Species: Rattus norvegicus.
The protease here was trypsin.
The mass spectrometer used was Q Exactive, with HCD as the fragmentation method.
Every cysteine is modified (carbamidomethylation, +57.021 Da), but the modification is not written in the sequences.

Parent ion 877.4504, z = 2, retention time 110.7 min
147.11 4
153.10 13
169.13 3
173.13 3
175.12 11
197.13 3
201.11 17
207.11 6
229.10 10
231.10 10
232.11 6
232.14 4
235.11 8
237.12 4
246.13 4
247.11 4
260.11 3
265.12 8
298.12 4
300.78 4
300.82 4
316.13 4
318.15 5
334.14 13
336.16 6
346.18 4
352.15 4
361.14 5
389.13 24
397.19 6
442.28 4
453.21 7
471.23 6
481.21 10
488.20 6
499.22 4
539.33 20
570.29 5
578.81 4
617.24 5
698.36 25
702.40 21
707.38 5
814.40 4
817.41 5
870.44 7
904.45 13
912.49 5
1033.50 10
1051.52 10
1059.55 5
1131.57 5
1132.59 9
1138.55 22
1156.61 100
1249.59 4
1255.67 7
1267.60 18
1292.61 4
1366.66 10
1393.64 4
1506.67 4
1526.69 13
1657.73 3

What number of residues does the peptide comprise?
15 amino acid residues.

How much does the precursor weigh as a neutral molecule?
From (m/z − 1.00728) × 2 we get 1752.886 Da.

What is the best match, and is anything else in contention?
YTSFVPFTIPHSTTR
Est. probability: 99%

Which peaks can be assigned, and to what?
175.12 is y1, 237.12 is a2, 247.11 is b2-H2O, 265.12 is b2, 318.15 is int. TSF-H2O, 334.14 is b3-H2O, 336.16 is int. TSF, 346.18 is int. PFT, 352.15 is b3, 471.23 is a4, 481.21 is b4-H2O, 499.22 is b4, 570.29 is y10-NH3²⁺, 578.81 is y10²⁺, 698.36 is y6, 912.49 is y8, 1059.55 is y9, 1156.61 is y10, 1255.67 is y11

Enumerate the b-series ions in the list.
b2, b3 and b4.

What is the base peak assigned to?
The ion y10 gives the peak at m/z 1156.61; it corresponds to the last 10 residues (PFTIPHSTTR), charge 1+.